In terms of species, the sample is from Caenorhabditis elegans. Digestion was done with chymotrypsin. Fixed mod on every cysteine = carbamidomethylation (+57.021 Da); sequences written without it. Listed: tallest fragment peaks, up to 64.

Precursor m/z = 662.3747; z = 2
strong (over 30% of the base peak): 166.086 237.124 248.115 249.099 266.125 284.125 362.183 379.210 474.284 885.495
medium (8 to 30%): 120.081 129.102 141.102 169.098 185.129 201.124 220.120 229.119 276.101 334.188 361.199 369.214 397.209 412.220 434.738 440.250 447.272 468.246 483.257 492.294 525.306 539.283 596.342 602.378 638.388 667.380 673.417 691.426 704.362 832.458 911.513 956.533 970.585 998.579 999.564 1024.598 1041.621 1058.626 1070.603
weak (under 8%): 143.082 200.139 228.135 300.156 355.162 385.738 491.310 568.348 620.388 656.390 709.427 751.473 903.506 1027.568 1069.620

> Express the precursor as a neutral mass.
1322.735 Da = 2 × (m/z − 1.00728).

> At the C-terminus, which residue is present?
F (phenylalanine).

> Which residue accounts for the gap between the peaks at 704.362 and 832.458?
The gap amounts to 128.096; the matching residue is lysine (K) at residue mass 128.095.

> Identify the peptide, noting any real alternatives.
QHLLKPADIAAF
Est. probability: 99%

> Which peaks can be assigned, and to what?
y1 = 166.086; y2 = 237.124; y7 = 704.362; y8 = 832.458; y10 = 1058.626; b2 = 266.125; b3 = 379.210; b4 = 492.294; b5 = 620.388; b8 = 903.506; b2-H2O = 248.115; b2-NH3 = 249.099; b3-H2O = 361.199; b3-NH3 = 362.183; b4-H2O = 474.284; b5-H2O = 602.378; b7-H2O^2+ = 385.738; b8-H2O = 885.495; b9-H2O = 998.579; b9-NH3 = 999.564; b10-H2O = 1069.620; b10-NH3 = 1070.603; internal PA-CO = 141.102; internal AA = 143.082; internal PA = 169.098; internal IA = 185.129; internal DI-CO = 201.124; internal DI = 229.119; internal PAD = 284.125; internal ADI = 300.156; internal PADI = 397.209; internal KPAD = 412.220; internal PADIA = 468.246; internal PADIAA = 539.283; Imm-F = 120.081

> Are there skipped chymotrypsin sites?
It contains 2, located after L3 and L4.

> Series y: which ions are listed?
y1, y2, y7, y8 and y10.

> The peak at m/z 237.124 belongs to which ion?
The signal at m/z 237.124 corresponds to y2, namely the last 2 residues (AF), charge 1+.

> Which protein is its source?
Putative nudix hydrolase 7 (ndx-7, P91148), residues 273 to 284.